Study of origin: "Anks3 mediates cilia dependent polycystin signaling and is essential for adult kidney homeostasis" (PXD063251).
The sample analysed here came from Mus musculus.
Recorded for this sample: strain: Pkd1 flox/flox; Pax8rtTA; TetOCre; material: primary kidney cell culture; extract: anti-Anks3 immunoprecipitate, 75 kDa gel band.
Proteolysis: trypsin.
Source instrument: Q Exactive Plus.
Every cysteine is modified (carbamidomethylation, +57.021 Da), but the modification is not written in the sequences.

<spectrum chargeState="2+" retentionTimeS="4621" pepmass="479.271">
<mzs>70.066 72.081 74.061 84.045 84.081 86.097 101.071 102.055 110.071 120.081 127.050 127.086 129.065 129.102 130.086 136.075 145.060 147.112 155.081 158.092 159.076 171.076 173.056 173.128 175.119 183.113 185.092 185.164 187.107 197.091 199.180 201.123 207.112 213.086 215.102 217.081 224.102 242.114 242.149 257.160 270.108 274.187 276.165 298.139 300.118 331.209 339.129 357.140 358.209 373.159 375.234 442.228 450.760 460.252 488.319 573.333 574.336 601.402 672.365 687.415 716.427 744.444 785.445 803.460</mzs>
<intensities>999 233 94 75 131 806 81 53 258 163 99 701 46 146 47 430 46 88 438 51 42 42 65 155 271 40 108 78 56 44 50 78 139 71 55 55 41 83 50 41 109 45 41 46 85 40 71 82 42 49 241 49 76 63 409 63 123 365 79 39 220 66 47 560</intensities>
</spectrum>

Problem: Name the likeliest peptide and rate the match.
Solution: GPSDLLTVR, 99%

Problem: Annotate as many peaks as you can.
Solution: [(70.066, "Imm-P"), (86.097, "Imm-L/I"), (127.086, "a2"), (803.460, "y7"), (155.081, "b2"), (488.319, "y4"), (601.402, "y5"), (175.119, "y1"), (375.234, "y3"), (72.081, "Imm-V"), (716.427, "y6"), (173.128, "internal-TV-CO"), (185.092, "internal-PS"), (74.061, "Imm-T"), (300.118, "internal-PSD"), (242.114, "b3"), (357.140, "b4"), (201.123, "internal-TV"), (450.760, "y8²⁺"), (339.129, "b4-H2O"), (158.092, "y1-NH3"), (785.445, "y7-H2O"), (274.187, "y2"), (358.209, "y3-NH3"), (257.160, "y2-NH3"), (224.102, "b3-H2O"), (183.113, "internal-TV-H2O")]

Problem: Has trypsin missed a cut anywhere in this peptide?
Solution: Count: 0.